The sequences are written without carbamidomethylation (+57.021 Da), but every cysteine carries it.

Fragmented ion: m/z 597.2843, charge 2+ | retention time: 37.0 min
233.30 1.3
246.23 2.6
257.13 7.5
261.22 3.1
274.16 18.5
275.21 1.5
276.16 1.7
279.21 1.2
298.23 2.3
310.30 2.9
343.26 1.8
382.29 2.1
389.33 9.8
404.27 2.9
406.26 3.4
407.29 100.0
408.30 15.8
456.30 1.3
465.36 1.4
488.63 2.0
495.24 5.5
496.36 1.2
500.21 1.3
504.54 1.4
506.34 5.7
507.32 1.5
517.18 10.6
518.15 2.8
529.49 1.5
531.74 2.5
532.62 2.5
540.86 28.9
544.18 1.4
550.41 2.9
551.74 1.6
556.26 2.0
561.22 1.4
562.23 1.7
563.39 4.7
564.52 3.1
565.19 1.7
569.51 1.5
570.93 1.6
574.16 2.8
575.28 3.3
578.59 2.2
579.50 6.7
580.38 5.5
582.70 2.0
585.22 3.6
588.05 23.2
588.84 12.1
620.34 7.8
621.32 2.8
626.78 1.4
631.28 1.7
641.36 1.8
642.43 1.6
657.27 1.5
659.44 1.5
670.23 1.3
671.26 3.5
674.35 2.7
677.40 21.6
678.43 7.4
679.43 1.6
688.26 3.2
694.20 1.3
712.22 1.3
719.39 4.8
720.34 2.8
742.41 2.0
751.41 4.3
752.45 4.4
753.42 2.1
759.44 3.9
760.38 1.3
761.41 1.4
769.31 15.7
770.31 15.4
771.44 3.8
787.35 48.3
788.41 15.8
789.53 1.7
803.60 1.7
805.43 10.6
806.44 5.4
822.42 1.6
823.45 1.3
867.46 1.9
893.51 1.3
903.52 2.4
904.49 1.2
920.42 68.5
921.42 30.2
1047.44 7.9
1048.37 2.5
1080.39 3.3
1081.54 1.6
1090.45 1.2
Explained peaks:
310.30 → y2 +YK
407.29 → y3 +P
506.34 → y4 +V
563.39 → y5 +G
620.34 → y6 +G
677.40 → y7 +G
805.43 → y8 +Q
920.42 → y9 +D
1080.39 → y10 +C
540.86 → y10++
274.16 → b2 +LC
517.18 → b4 +DQ
574.16 → b5 +G
688.26 → b7 +GG
787.35 → b8 +V
1047.44 → b10 +PY
903.52 → y9-NH3
556.26 → b5-H2O
671.26 → b7-NH3
769.31 → b8-H2O
246.23 → a2
389.33 → b3 or y3-H2O
588.05 → precursor-H2O++
408.30 → y3 13C
507.32 → y4 13C
518.15 → b4 13C
621.32 → y6 13C
678.43 → y7 13C
806.44 → y8 13C
904.49 → y9-NH3 13C
921.42 → y9 13C
1048.37 → b10 13C
1081.54 → y10 13C
Sequences that fit:
1. LCDQGGGVPYK | secure, 99%
Modifications: only the fixed ones
Formula: C51H80N14O17S
Matched intensity: 71%
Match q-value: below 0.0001
Measured neutral mass: 1192.554 Da

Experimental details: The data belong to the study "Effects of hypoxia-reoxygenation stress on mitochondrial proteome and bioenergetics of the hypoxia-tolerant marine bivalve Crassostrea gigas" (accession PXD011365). The origin of the sample is Magallana gigas. Sample conditions: material: gill mitochondria; extract: phosphoprotein-enriched mitochondrial proteins. Proteolytic enzyme: trypsin. Fragmentation = CID. Fragments were measured at unit resolution, so match them within 0.5 m/z.